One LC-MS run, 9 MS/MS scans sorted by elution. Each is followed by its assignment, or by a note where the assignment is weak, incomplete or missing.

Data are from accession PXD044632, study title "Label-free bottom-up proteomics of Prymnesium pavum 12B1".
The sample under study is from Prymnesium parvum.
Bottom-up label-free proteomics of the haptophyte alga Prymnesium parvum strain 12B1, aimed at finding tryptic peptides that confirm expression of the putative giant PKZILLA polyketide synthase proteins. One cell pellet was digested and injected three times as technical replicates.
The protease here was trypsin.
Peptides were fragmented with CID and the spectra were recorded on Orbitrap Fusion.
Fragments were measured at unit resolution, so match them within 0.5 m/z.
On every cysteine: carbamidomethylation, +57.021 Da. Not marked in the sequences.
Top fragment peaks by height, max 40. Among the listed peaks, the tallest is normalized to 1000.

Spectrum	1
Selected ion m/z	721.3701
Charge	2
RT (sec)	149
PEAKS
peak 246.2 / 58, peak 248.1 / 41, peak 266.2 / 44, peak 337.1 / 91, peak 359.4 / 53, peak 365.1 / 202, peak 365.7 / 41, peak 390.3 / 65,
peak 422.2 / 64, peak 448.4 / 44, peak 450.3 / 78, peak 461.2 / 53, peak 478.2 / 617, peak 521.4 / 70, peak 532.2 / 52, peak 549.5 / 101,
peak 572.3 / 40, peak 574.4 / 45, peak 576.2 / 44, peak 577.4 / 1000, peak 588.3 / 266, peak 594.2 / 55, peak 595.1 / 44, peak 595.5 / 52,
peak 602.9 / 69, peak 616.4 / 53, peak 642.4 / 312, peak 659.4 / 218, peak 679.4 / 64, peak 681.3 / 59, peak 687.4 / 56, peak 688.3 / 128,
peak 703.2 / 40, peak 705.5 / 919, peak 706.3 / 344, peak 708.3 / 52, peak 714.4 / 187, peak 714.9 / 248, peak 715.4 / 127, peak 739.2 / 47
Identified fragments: -
Best hit: not identified

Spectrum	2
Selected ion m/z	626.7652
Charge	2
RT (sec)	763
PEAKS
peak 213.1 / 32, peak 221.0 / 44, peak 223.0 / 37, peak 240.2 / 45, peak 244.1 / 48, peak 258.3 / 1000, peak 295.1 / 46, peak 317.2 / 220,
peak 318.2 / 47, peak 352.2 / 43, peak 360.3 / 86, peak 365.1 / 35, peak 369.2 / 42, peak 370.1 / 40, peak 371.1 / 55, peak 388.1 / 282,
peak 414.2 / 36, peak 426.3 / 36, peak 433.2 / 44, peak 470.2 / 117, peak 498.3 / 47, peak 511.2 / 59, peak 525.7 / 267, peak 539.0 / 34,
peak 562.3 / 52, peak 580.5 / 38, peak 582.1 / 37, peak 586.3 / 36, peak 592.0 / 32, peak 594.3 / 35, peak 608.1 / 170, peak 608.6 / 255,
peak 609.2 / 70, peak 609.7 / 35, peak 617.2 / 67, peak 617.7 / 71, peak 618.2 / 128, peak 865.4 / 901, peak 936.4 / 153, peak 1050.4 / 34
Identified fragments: 318.2 is y3 +GNK | 865.4 is y8 | 433.2 is y8++ | 936.4 is y9 +A | 1050.4 is y10 +N | 525.7 is y10++ | 317.2 is b3 +MAN | 388.1 is b4 +A | 244.1 is y2-NH3 | 371.1 is b4-NH3 | 360.3 is a4
Best hit: MANAPSM[+15.9949]SEGNK
How sure: 0.90
Chemical formula: C48H81N15O20S2; Intensity explained: 44%; Organism: Prymnesium parvum

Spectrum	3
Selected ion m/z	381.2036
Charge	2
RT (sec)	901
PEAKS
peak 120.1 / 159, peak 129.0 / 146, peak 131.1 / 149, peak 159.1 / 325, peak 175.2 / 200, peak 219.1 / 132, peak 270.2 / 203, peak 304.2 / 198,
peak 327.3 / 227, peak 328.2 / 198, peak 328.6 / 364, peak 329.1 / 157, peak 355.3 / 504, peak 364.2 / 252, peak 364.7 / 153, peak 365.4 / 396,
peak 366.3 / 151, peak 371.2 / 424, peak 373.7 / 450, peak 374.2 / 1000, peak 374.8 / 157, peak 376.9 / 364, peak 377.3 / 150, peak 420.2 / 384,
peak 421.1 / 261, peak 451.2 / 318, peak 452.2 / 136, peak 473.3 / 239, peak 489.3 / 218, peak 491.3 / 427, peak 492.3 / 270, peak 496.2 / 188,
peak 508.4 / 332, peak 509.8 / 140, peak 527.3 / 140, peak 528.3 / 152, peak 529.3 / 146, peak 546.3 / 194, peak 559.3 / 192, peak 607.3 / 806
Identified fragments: -
Best hit: not identified

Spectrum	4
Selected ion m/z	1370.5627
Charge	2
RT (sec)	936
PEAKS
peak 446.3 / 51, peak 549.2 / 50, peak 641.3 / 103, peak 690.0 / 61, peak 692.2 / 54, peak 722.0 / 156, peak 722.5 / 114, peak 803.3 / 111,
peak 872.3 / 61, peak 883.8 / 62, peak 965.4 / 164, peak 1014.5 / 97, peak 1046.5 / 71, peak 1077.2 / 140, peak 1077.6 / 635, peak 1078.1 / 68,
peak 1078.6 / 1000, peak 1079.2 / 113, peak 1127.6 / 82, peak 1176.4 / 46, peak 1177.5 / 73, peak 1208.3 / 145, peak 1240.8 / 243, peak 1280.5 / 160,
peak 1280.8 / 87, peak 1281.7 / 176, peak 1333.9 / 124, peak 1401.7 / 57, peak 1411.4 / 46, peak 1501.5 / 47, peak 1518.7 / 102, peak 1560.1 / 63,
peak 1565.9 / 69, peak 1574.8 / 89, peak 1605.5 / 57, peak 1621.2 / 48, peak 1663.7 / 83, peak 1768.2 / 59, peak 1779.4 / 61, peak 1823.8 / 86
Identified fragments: -
Best hit: no reliable match

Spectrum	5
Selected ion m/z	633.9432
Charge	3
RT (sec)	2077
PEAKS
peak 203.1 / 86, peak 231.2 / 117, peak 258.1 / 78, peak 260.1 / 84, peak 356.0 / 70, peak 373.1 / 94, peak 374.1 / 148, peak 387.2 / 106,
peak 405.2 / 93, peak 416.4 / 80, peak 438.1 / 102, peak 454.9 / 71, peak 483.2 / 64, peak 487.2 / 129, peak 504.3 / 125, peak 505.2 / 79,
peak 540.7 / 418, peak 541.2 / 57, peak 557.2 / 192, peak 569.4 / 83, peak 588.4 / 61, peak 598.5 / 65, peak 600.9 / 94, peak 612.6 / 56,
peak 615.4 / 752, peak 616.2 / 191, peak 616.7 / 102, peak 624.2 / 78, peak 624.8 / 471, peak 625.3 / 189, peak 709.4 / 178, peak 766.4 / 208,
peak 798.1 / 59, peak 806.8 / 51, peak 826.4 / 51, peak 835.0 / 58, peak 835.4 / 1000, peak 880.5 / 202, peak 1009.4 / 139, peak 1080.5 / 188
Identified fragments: 454.9 is y8++ | 612.6 is y11++ +VSE | 806.8 is y14++ +QNM[+15.9949] | 835.4 is y15++ +G | 600.9 is y16+++ +M | 231.2 is b2 +VM | 416.4 is b4 +GQ | 258.1 is y2-NH3 | 373.1 is y3-NH3 | 826.4 is y15-H2O++ | 203.1 is a2 | 260.1 is a3 | 557.2 is y5-H2O or y15+++
Best hit: VMGQNM[+15.9949]VSESDMGKDKQ
How sure: 0.75
Could also be: VMGQNMVSESDM[+15.9949]GKDKQ, probability 0.10
Same sequence; the site is what is uncertain.
Organism: Prymnesium parvum

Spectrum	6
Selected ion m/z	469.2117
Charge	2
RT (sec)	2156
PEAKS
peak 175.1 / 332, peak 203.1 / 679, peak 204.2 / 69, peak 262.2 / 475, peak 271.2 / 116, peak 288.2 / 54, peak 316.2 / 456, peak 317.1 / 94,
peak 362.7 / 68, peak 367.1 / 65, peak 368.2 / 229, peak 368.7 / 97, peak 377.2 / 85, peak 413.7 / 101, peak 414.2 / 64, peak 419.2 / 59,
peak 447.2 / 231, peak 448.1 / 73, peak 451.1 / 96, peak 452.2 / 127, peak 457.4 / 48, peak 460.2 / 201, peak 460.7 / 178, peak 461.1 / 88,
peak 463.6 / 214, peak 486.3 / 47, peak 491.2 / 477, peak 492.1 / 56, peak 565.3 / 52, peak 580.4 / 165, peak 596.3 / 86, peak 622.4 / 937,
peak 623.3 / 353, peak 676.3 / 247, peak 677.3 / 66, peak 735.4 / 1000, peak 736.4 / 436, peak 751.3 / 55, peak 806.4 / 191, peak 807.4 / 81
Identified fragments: 262.2 is y2 +SR | 377.2 is y3 +D | 491.2 is y4 +N | 622.4 is y5 +M | 735.4 is y6 +I | 368.2 is y6++ | 806.4 is y7 +A | 203.1 is b2 +MA | 316.2 is b3 +I | 447.2 is b4 +M | 676.3 is b6 +ND | 288.2 is a3 | 419.2 is a4 | 175.1 is y1 or a2 | 460.2 is p-H2O++ | 448.1 is b4 iso1 | 492.1 is y4 iso1 | 623.3 is y5 iso1 | 677.3 is b6 iso1 | 736.4 is y6 iso1 | 807.4 is y7 iso1
Best hit: MAIMNDSR
How sure: 0.99
Chemical formula: C36H64N12O13S2; Intensity explained: 79%; Organism: Prymnesium parvum

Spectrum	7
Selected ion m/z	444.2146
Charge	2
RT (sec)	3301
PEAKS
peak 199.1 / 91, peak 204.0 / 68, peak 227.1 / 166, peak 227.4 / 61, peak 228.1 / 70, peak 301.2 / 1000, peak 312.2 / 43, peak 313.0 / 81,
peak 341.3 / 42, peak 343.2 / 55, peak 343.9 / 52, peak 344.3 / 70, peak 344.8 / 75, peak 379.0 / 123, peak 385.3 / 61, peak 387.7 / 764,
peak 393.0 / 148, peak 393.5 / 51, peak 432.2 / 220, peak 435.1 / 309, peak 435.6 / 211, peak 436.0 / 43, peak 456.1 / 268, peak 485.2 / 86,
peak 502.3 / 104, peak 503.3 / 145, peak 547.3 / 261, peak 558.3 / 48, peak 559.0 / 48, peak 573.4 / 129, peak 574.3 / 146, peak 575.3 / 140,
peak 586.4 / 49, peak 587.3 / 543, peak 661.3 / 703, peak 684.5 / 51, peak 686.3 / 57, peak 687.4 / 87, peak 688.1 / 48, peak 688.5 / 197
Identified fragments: -
Best hit: not identified

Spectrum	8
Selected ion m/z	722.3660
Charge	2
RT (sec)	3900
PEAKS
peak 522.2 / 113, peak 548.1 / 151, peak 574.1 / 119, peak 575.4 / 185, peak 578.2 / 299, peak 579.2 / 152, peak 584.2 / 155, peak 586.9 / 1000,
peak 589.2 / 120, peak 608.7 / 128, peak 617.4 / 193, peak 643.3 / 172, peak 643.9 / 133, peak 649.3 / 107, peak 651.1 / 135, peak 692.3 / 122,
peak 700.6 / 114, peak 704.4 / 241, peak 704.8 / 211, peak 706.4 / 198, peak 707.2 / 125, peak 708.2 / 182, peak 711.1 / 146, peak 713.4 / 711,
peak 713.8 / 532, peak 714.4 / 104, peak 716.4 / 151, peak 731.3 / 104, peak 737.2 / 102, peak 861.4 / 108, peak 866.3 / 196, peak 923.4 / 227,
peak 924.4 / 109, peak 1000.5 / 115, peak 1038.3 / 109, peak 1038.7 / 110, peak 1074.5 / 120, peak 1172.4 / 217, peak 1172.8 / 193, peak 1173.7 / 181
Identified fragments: 589.2 is y5 | 731.3 is y7 +AA | 1172.4 is y11 | 586.9 is y11++ | 584.2 is b6 | 643.3 is y6-NH3 or y12++ | 713.8 is p-H2O++
Best hit: ASLPSQEAAELAEK
How sure: 0.70

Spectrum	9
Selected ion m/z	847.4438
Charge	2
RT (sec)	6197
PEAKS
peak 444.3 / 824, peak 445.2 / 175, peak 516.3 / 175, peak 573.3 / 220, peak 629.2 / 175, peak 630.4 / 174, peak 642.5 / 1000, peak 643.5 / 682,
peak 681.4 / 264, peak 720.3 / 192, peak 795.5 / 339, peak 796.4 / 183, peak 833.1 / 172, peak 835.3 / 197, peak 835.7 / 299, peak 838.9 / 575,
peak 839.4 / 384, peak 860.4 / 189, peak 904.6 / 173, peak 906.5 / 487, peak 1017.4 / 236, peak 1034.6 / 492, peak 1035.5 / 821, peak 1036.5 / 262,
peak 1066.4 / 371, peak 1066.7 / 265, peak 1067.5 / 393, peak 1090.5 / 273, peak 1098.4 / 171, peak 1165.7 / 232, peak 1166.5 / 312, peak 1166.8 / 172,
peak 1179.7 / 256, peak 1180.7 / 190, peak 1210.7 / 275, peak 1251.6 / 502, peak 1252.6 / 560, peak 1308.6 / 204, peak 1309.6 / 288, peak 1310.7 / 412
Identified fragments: -
Best hit: not identified